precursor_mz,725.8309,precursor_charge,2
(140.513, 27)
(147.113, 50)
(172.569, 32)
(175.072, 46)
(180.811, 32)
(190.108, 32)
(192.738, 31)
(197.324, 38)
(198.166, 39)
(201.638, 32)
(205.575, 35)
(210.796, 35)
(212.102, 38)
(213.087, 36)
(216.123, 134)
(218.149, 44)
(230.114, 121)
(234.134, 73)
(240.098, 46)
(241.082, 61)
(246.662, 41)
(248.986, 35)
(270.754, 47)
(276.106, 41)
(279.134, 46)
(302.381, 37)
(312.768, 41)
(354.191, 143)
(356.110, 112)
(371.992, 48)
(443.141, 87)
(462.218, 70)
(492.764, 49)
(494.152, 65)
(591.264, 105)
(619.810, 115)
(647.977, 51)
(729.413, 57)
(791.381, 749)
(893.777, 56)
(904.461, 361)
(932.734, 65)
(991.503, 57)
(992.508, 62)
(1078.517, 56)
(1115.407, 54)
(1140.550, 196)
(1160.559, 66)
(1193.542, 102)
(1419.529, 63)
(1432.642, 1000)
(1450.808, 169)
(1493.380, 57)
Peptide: QEDSSLSLEDEAK
How sure: confident
Chemical formula: C58H95N15O28 | Monoisotopic mass: 1449.6471 Da | Precursor error: +0.1 ppm | Backbone bonds with an ion: 9 of 12 | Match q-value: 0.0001 | From protein: Upstream-binding protein 1 (Ubp1, Q811S7) | Position in protein: 48-60 | Measured neutral mass: 1449.647 Da | Order taken from the database: Q1-E2, S7-L8, D10-E11
Annotation:
791.381  y7
904.461  y8
230.114  a2
356.110  b3-NH3
591.264  y5
1193.542  y11
443.141  b4-NH3
462.218  y4
992.508  y9 isotope
241.082  b2-NH3
991.503  y9
1078.517  y10
147.113  y1
240.098  b2-H2O
218.149  y2

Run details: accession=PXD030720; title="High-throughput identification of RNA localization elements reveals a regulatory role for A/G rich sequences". Sampled organism(s): Mus musculus. Recorded for this sample: material: RNA pull-down eluate from differentiated neuronal cell lysate; extract: desthiobiotinylated RNA affinity purification. For digestion, trypsin was used. Data were collected on Q Exactive HF. These are deconvoluted peaks, so an ion of higher charge, the precursor included, can appear at its 1+ m/z.